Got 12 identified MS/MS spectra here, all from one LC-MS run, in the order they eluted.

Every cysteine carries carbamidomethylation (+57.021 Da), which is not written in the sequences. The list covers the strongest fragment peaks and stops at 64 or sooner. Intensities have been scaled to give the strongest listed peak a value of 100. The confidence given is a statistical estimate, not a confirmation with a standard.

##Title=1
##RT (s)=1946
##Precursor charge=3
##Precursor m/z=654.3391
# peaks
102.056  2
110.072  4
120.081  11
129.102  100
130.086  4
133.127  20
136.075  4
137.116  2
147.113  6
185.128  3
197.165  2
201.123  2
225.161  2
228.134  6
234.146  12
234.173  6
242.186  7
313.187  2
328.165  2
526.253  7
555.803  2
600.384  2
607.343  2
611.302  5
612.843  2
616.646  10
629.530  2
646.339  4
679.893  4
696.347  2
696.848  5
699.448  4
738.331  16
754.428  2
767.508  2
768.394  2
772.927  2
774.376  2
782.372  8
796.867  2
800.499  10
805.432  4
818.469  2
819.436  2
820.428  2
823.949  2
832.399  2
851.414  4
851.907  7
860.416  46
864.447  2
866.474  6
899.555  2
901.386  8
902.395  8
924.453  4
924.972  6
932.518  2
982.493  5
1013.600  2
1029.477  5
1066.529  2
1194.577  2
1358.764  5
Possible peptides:
1. LKGVGDSFKKYPDYESK, almost certain
Modified residues: none
Source protein: Hypoxia up-regulated protein 1 (HYOU1, Q9Y4L1)
Protein's organism: Homo sapiens
Residues whose order the peaks leave open: G3-V4, G5-D6, S7-K9, P12-D13, Y14-E15
Annotated peaks: 147.113: y1, 234.146: y2, 526.253: y4, 738.331: y6, 901.386: y7, 1029.477: y8, 696.347: y11^2, 782.372: y13^2, 860.416: y15^2, 924.453: y16^2, 616.646: y16^3, 242.186: b2, 932.518: b9, 864.447: b15^2, 129.102: y1-H2O, 130.086: y1-NH3, 851.414: y15-H2O^2, 851.907: y15-NH3^2, 225.161: b2-NH3, 102.056: immonium E, 120.081: immonium F, 136.075: immonium Y, 902.395: y7+i

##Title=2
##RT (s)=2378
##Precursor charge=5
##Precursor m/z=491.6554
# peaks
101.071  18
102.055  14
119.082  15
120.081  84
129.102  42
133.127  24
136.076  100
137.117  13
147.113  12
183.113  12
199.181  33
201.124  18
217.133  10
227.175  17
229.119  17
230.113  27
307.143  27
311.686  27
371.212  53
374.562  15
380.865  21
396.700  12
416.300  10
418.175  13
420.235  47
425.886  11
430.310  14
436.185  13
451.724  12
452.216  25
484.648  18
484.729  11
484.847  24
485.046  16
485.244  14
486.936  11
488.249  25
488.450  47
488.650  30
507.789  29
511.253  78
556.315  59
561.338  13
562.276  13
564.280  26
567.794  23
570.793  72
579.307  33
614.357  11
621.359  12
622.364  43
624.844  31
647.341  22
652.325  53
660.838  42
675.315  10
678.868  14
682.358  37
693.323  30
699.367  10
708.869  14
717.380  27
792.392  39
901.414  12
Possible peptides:
1. KKVENTRWDYLTQVEKECK, almost certain
Modified residues: only the fixed ones
Source protein: Calcyclin-binding protein (CACYBP, Q9HB71)
Protein's organism: Homo sapiens
Residues whose order the peaks leave open: V3-D9, T12-Q13
Annotated peaks: 147.113: y1, 307.143: y2, 436.185: y3, 564.280: y4, 693.323: y5, 792.392: y6, 396.700: y6^2, 511.253: y8^2, 567.794: y9^2, 129.102: b2^2, 579.307: b9^2, 660.838: b10^2, 717.380: b11^2, 418.175: y3-H2O, 675.315: y5-H2O, 451.724: y7-H2O^2, 452.216: y7-NH3^2, 570.793: b9-NH3^2, 652.325: b10-NH3^2, 708.869: b11-NH3^2, 488.249: precursor-NH3^5, 201.124: internal VE-CO, 229.119: internal VE, 230.113: internal TQ, 101.071: immonium Q, 102.055: immonium E, 136.076: immonium Y, 488.450: precursor-NH3^5+i, 488.650: precursor-NH3^5+2i

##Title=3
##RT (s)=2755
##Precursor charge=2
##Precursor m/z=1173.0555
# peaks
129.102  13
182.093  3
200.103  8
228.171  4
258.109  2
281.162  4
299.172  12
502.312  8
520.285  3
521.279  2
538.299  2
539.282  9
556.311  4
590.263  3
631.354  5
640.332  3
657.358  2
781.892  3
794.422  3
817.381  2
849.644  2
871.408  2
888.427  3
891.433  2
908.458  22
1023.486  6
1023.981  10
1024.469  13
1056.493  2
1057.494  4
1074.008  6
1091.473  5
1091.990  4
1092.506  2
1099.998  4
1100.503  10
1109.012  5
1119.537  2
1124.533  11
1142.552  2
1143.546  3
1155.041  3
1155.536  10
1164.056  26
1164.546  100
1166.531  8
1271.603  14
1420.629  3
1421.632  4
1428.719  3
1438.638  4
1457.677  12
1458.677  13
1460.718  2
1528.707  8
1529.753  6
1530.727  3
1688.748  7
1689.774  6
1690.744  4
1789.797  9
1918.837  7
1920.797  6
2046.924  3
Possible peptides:
1. QAVKETCAWFTDNYEQARK, almost certain
Modified residues: only the fixed ones
Source protein: GDP-L-fucose synthase (GFUS, Q13630)
Protein's organism: Homo sapiens
Residues whose order the peaks leave open: Q16-R18
Annotated peaks: 502.312: y4, 631.354: y5, 794.422: y6, 908.458: y7, 1023.486: y8, 1124.533: y9, 1271.603: y10, 1457.677: y11, 1528.707: y12, 1688.748: y13, 1789.797: y14, 1918.837: y15, 2046.924: y16, 1023.981: y16^2, 1109.012: y18^2, 200.103: b2, 299.172: b3, 556.311: b5, 657.358: b6, 817.381: b7, 888.427: b8, 1099.998: b18^2, 129.102: y1-H2O, 891.433: y7-NH3, 1100.503: y18-NH3^2, 182.093: b2-H2O, 281.162: b3-H2O, 538.299: b5-H2O, 539.282: b5-NH3, 640.332: b6-NH3, 871.408: b8-NH3, 1056.493: b9-H2O, 1420.629: b12-NH3, 1091.473: b18-NH3^2, 1164.056: precursor-H2O^2, 1164.546: precursor-NH3^2, 228.171: internal VK, 258.109: internal EQ, 1421.632: b12-NH3+i, 1458.677: y11+i

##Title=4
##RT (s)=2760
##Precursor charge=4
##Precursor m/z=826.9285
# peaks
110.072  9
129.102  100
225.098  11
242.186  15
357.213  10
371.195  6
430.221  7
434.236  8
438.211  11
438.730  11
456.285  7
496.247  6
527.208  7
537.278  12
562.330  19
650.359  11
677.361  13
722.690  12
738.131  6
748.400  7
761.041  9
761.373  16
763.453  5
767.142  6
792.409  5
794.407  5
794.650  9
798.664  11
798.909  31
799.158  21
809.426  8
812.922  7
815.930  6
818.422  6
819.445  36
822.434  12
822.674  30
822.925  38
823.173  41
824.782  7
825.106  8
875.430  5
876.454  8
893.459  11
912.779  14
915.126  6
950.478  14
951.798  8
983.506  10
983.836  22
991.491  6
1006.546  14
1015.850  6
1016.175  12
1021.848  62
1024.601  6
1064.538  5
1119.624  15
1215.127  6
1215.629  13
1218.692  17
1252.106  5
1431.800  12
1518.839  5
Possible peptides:
1. LKDVLLQVDDERRNAEQYKDQADKASTR, highly likely
Modified residues: none
Source protein: Myosin-9 (MYH9, P35579)
Protein's organism: Homo sapiens
Residues whose order the peaks leave open: L6-D9, E11-K19, A25-R28
Annotated peaks: 434.236: y4, 562.330: y5, 677.361: y6, 748.400: y7, 876.454: y8, 438.730: y8^2, 991.491: y9, 496.247: y9^2, 722.690: y18^3, 761.041: y19^3, 912.779: y23^3, 950.478: y24^3, 983.506: y25^3, 1021.848: y26^3, 1064.538: y27^3, 242.186: b2, 357.213: b3, 456.285: b4, 1024.601: b9, 1215.127: b20^2, 915.126: b23^3, 430.221: y8-NH3^2, 761.373: y13-H2O^2, 822.434: precursor-H2O^4, 822.674: precursor-NH3^4, 822.925: precursor-NH3^4+i, 823.173: precursor-NH3^4+2i, 983.836: y25^3+i, 1215.629: b20^2+i

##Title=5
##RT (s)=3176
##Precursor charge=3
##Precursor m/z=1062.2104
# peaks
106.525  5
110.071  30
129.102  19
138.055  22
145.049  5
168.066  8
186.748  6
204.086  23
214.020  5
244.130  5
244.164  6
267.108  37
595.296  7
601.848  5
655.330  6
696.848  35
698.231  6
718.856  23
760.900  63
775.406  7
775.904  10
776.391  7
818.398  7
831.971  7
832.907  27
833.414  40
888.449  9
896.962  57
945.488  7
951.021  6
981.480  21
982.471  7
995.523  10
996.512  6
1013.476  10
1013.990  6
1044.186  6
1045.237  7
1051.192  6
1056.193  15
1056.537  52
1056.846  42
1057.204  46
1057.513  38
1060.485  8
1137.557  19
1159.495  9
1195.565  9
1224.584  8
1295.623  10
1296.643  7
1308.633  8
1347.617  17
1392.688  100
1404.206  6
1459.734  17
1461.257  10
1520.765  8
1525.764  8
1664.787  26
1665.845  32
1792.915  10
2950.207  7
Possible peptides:
1. HELLNSTREDLQLDKPASGVKEEWYAR, highly likely
Modified residues: none
Source protein: General transcription factor II-I (GTF2I, P78347)
Protein's organism: Homo sapiens
Residues whose order the peaks leave open: H1-E2, L3-D10, G19-V20, K21-E23, W24-R27
Annotated peaks: 595.296: y4, 981.480: y7, 1137.557: y9, 1224.584: y10, 1295.623: y11, 1392.688: y12, 696.848: y12^2, 1520.765: y13, 760.900: y13^2, 818.398: y14^2, 995.523: y17^2, 1459.734: y25^2, 267.108: b2, 1195.565: b10, 1308.633: b11, 718.856: b12^2, 775.406: b13^2, 832.907: b14^2, 1792.915: b15, 896.962: b15^2, 945.488: b16^2, 888.449: b15-NH3^2, 1056.193: precursor-H2O^3, 1056.537: precursor-NH3^3, 244.130: internal DK, 110.071: immonium H, 775.904: b13^2+i, 833.414: b14^2+i

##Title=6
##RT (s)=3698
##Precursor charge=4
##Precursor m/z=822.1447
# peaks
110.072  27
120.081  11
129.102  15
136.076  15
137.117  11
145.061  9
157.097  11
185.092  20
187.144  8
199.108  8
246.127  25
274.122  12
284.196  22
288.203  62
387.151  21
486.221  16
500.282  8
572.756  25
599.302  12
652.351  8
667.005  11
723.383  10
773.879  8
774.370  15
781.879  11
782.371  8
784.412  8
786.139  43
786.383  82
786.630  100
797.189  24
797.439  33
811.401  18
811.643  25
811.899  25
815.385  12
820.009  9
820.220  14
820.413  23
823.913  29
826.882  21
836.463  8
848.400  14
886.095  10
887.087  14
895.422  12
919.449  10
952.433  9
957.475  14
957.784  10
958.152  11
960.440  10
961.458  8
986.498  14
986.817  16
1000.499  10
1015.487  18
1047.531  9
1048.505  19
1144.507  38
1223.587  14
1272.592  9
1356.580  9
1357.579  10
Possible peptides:
1. [+43.0058]-TPSSDVLVFDYTKHPAKPDPSGECNPDLR, highly likely
Modified residues: carbamylation on the N-terminus
Source protein: Histone-binding protein RBBP7 (RBBP7, Q16576)
Protein's organism: Homo sapiens
Residues whose order the peaks leave open: D5-V6, F9-K13, P15-K17, P18-D19, P20-E23, C24-N25, P26-D27, L28-R29
Annotated peaks: 288.203: y2, 500.282: y4, 774.370: y6, 1144.507: y10, 572.756: y10^2, 1356.580: y12, 826.882: y15^2, 895.422: y16^2, 815.385: y21^3, 848.400: y22^3, 886.095: y23^3, 957.475: y25^3, 1015.487: y27^3, 145.061: b1, 387.151: internal PSSD, 486.221: internal PSSDV, 599.302: internal PSSDVL, 110.072: immonium H, 120.081: immonium F, 136.076: immonium Y, 1357.579: y12+i

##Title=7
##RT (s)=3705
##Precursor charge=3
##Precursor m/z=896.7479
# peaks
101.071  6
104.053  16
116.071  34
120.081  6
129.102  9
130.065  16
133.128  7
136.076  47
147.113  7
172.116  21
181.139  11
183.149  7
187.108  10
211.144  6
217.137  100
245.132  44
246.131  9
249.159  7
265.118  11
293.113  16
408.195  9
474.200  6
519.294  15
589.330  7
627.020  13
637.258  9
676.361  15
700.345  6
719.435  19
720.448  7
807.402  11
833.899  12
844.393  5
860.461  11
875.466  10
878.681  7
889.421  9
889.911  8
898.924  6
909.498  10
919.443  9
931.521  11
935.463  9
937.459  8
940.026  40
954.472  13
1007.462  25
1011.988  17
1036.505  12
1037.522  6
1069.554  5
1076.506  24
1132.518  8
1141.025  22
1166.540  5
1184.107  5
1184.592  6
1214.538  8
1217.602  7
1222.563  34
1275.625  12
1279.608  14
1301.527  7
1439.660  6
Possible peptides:
1. MLYEEDLQNLCDKTQMSSQQVK, almost certain
Modified residues: only the fixed ones
Source protein: Zinc fingers and homeoboxes protein 3 (ZHX3, Q9H4I2)
Protein's organism: Homo sapiens
Residues whose order the peaks leave open: M1-L2, L7-Q8, N9-L10, C11-K13, S18-V21
Annotated peaks: 147.113: y1, 589.330: y5, 676.361: y6, 807.402: y7, 935.463: y8, 1036.505: y9, 1439.660: y12, 833.899: y14^2, 954.472: y16^2, 1011.988: y17^2, 1076.506: y18^2, 1141.025: y19^2, 1222.563: y20^2, 245.132: b2, 408.195: b3, 129.102: y1-H2O, 889.421: y15-NH3^2, 1132.518: y19-NH3^2, 217.137: a2, 265.118: internal YE-CO, 293.113: internal YE, 101.071: immonium Q, 104.053: immonium M, 136.076: immonium Y

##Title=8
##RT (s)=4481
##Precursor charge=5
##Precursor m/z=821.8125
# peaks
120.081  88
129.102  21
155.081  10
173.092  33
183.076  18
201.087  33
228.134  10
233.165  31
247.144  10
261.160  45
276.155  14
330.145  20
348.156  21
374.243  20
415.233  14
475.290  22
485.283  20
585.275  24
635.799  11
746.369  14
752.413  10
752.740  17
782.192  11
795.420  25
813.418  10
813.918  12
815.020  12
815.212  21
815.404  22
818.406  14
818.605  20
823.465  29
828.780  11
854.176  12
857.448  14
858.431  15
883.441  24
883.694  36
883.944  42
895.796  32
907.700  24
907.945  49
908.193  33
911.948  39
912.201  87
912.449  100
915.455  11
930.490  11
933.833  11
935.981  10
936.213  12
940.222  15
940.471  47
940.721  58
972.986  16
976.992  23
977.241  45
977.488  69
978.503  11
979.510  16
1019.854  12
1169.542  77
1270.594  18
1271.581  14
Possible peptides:
1. EAFLNTEDKGDSLDSVEALIKKHEDFDKAINVQEEK, highly likely
Modified residues: none
Source protein: Spectrin alpha chain, non-erythrocytic 1 (SPTAN1, Q13813)
Protein's organism: Homo sapiens
Residues whose order the peaks leave open: E1-A2, L4-K9, G10-L13, S15-V16, A18-I20, K22-K28, A29-I30, N31-E34, E35-K36
Annotated peaks: 276.155: y2, 746.369: y6, 930.490: y8, 915.455: y15^2, 979.510: y16^2, 752.413: y19^3, 795.420: y20^3, 857.448: y22^3, 895.796: y23^3, 1019.854: y27^3, 201.087: b2, 348.156: b3, 129.102: y1-H2O, 183.076: b2-H2O, 330.145: b3-H2O, 173.092: a2, 818.406: precursor-NH3^5, 120.081: immonium F, 818.605: precursor-NH3^5+i
Looks chimeric with: LFLTPEDLDDPVNR, 2+, precursor 822.42. Ions: 261.160: b2, 374.243: b3, 475.290: b4, 485.283: y4, 1169.542: y10, 1270.594: y11

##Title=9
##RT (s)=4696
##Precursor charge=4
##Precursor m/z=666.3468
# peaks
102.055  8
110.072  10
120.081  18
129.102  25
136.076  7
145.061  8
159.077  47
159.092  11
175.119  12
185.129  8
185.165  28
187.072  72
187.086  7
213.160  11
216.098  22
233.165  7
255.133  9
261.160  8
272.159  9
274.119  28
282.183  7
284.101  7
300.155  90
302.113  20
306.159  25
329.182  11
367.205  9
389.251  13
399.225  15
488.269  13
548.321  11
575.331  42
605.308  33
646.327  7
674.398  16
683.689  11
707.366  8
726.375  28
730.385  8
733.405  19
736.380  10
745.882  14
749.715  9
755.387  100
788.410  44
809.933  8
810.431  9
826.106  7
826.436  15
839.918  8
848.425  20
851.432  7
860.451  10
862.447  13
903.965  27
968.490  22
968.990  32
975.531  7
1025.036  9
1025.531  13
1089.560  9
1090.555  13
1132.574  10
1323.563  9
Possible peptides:
1. DALVSGALESTKASELDLEKGLEMR, almost certain
Modified residues: none
Source protein: Breakpoint cluster region protein (BCR, P11274)
Protein's organism: Homo sapiens
Residues whose order the peaks leave open: D1-A2, A13-L16, G21-E23
Annotated peaks: 175.119: y1, 306.159: y2, 605.308: y5, 733.405: y6, 367.205: y6^2, 862.447: y7, 975.531: y8, 488.269: y8^2, 1090.555: y9, 745.882: y13^2, 809.933: y14^2, 860.451: y15^2, 903.965: y16^2, 968.490: y17^2, 1025.036: y18^2, 683.689: y18^3, 707.366: y19^3, 726.375: y20^3, 1132.574: y21^2, 755.387: y21^3, 788.410: y22^3, 826.106: y23^3, 187.072: b2, 300.155: b3, 399.225: b4, 159.077: a2, 272.159: a3, 145.061: internal SG, 185.129: internal AL, 185.165: internal LV-CO, 213.160: internal LV, 216.098: internal SGA, 329.182: internal SGAL, 102.055: immonium E, 810.431: y14^2+i, 826.436: y23^3+i, 968.990: y17^2+i, 1025.531: y18^2+i
Looks chimeric with: DWALNHLDDNEVWITR, 3+, precursor 666.32. Ions: 302.113: b2, 389.251: y3, 575.331: y4, 674.398: y5, 1323.563: b11

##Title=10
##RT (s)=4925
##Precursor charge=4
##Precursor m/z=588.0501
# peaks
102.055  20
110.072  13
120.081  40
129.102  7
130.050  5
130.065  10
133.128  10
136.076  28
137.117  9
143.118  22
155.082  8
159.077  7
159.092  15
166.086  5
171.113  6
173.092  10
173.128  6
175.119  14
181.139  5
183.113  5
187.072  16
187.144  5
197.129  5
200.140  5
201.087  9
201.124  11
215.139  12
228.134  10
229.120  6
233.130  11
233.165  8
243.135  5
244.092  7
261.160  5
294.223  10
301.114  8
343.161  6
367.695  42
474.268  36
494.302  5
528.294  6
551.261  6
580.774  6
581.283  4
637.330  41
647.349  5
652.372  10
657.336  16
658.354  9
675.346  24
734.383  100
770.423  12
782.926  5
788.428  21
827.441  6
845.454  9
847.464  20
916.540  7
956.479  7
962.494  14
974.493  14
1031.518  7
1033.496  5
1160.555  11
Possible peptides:
1. ELRFEIGEGENLDLPYGLER, almost certain
Modified residues: none
Source protein: Peptidyl-prolyl cis-trans isomerase FKBP4 (FKBP4, Q02790)
Protein's organism: Homo sapiens
Residues whose order the peaks leave open: E1-L2, R3-E5, N11-L12, G17-E19
Annotated peaks: 175.119: y1, 474.268: y4, 637.330: y5, 734.383: y6, 367.695: y6^2, 847.464: y7, 962.494: y8, 243.135: b2, 675.346: b5, 788.428: b6, 845.454: b7, 974.493: b8, 1031.518: b9, 1160.555: b10, 580.774: b10^2, 229.120: y4-NH3^2, 528.294: b4-H2O, 657.336: b5-H2O, 770.423: b6-H2O, 827.441: b7-H2O, 956.479: b8-H2O, 102.055: a1, 215.139: a2, 647.349: a5, 143.118: internal IG-CO, 159.077: internal GE-CO, 171.113: internal IG, 187.072: internal GE, 200.140: internal NL-CO, 228.134: internal NL, 244.092: internal EN, 301.114: internal GEN, 343.161: internal NLD, 120.081: immonium F, 136.076: immonium Y

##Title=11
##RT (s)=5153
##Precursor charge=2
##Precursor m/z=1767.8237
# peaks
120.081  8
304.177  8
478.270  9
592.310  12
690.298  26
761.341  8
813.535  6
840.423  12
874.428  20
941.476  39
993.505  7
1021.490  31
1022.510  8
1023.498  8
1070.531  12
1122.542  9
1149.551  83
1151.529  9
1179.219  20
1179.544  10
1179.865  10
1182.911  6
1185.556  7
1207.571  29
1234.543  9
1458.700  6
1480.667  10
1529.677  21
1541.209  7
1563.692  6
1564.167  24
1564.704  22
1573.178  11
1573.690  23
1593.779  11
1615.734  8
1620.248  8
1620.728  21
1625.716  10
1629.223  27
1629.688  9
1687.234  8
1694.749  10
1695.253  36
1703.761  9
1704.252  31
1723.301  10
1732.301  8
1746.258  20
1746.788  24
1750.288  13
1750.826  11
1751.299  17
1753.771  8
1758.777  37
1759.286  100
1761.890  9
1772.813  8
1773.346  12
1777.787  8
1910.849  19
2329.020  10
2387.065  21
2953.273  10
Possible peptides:
1. FRCPEALFQPSFLGMESCGIHETTFNSIMK, almost certain
Modified residues: only the fixed ones
Residues whose order the peaks leave open: F1-R2, C3-E5, P10-L13, G14-M15, E16-I20, T24-F25, S27-I28
Annotated peaks: 478.270: y4, 592.310: y5, 840.423: y7, 941.476: y8, 1070.531: y9, 1207.571: y10, 1753.771: y15, 304.177: b2, 690.298: b5, 761.341: b6, 874.428: b7, 1021.490: b8, 1149.551: b9, 1593.779: b13, 1629.223: b28^2, 1694.749: b29^2, 1563.692: b27-H2O^2, 1564.167: b27-NH3^2, 1620.248: b28-H2O^2, 1620.728: b28-NH3^2, 1759.286: precursor-NH3^2, 120.081: immonium F, 1695.253: b29^2+i

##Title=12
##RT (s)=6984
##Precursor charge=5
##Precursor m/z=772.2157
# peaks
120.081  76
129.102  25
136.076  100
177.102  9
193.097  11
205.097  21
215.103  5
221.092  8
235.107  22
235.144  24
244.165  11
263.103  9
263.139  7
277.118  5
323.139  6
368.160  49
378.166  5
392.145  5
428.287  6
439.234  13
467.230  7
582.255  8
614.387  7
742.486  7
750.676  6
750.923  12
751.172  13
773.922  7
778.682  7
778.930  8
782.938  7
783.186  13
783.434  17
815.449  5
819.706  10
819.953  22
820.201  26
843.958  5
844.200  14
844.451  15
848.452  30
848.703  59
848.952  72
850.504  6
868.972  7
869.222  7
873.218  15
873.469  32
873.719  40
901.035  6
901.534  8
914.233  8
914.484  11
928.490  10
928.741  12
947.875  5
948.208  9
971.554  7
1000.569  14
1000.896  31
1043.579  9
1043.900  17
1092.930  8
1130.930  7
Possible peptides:
1. FGYVDFESAEDLEKALELTGLKVFGNEIKLEKPK, highly likely
Modified residues: none
Source protein: Nucleolin (NCL, P19338)
Protein's organism: Homo sapiens
Residues whose order the peaks leave open: F1-G2, E10-L18, G20-E27, L30-K32, P33-K34
Annotated peaks: 244.165: y2, 614.387: y5, 742.486: y6, 428.287: y7^2, 850.504: y15^2, 901.035: y16^2, 947.875: y25^3, 971.554: y26^3, 1000.569: y27^3, 1043.579: y28^3, 1130.930: y30^3, 205.097: b2, 368.160: b3, 467.230: b4, 582.255: b5, 129.102: y1-H2O, 177.102: a2, 439.234: a4, 378.166: internal YVD, 392.145: internal DFE, 120.081: immonium F, 136.076: immonium Y, 901.534: y16^2+i, 948.208: y25^3+i, 1000.896: y27^3+i

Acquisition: Source species: Homo sapiens. Proteins were cut into peptides with trypsin. MS/MS fragmentation: HCD.